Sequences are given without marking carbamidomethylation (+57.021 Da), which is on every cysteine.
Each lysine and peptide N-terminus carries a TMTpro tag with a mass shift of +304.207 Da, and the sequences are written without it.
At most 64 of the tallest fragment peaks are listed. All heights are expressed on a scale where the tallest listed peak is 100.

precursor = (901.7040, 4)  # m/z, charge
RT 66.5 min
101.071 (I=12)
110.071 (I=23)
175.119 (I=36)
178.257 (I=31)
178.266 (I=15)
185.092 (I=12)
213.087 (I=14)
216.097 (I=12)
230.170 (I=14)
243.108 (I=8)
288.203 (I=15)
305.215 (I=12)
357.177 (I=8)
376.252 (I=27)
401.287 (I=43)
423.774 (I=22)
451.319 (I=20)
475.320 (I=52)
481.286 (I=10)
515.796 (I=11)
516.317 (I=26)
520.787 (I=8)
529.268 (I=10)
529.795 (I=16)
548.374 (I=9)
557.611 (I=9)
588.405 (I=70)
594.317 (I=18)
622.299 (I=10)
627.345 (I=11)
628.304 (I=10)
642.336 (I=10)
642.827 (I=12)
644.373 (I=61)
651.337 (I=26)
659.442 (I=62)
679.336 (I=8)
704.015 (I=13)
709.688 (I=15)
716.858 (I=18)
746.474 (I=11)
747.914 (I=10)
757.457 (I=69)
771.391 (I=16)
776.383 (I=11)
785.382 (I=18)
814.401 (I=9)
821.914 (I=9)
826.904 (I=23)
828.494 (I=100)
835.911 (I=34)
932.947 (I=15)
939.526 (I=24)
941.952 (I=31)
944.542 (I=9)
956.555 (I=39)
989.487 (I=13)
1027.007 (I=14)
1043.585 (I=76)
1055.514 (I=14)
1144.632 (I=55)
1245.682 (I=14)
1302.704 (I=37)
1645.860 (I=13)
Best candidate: AVLASM[Oxidation]DNENMHTPDIGGQGTTSQAIQDIIR
Confidence: 75%
Could also be: AVLASMDNENM[Oxidation]HTPDIGGQGTTSQAIQDIIR (prob. 20%)
Same sequence; the site is what is uncertain.
Organism: Mus musculus | Precursor neutral mass: 3602.787 Da
Peak labels, taking the likeliest candidate: 101.071: Imm-Q, 110.071: Imm-H, 175.119: y1, 185.092: PD-CO internal, 213.087: PD internal, 216.097: SQ internal, 243.108: GGQ internal, 288.203: y2, 305.215: whole tag, 357.177: IQD internal, 376.252: b1, 401.287: y3, 475.320: b2, 516.317: y4, 588.405: b3, 627.345: y5-NH3, 644.373: y5, 659.442: b4, 746.474: b5, 757.457: y6, 828.494: y7, 939.526: y8-NH3, 944.542: b7-CH4SO, 956.555: y8, 1043.585: y9, 1144.632: y10, 1245.682: y11, 1302.704: y12

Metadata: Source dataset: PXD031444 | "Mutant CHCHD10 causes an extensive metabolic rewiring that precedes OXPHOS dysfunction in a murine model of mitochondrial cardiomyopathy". The origin of the sample is Mus musculus. Sample details: material: heart. Proteins were proteolysed with trypsin. These are HCD spectra acquired on Orbitrap Fusion Lumos.